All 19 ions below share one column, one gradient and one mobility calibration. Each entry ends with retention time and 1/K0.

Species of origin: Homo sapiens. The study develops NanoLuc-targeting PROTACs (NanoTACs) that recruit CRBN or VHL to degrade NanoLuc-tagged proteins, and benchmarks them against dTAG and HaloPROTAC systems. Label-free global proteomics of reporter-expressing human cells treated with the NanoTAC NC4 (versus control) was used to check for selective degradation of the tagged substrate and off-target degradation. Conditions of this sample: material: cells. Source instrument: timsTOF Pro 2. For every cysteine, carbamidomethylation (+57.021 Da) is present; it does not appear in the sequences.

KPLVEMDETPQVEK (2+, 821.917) RT 56.4 min; 1/K0 = 1.039
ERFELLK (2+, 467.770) RT 50.6 min; 1/K0 = 0.819
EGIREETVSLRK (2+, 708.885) RT 39.2 min; 1/K0 = 0.961
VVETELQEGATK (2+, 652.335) RT 43.5 min; 1/K0 = 0.922
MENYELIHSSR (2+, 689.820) RT 46.9 min; 1/K0 = 0.979
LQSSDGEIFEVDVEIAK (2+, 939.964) RT 93.9 min; 1/K0 = 1.108
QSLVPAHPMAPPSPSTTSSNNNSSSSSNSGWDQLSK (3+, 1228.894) RT 77.1 min; 1/K0 = 1.118
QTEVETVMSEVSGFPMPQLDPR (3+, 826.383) RT 109.1 min; 1/K0 = 0.897
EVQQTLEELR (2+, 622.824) RT 61.1 min; 1/K0 = 0.927
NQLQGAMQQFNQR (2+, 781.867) RT 63.0 min; 1/K0 = 1.004
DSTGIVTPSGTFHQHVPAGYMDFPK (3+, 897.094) RT 85.9 min; 1/K0 = 1.052
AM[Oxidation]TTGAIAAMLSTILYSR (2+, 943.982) RT 113.6 min; 1/K0 = 1.154
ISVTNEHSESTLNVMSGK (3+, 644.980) RT 57.6 min; 1/K0 = 0.836
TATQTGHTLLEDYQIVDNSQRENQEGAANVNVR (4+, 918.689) RT 77.0 min; 1/K0 = 1.029
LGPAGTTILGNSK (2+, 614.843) RT 59.2 min; 1/K0 = 0.906
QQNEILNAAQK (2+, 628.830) RT 42.7 min; 1/K0 = 0.934
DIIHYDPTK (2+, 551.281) RT 52.2 min; 1/K0 = 0.869
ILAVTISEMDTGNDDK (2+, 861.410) RT 79.6 min; 1/K0 = 1.044
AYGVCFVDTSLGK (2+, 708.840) RT 81.3 min; 1/K0 = 0.977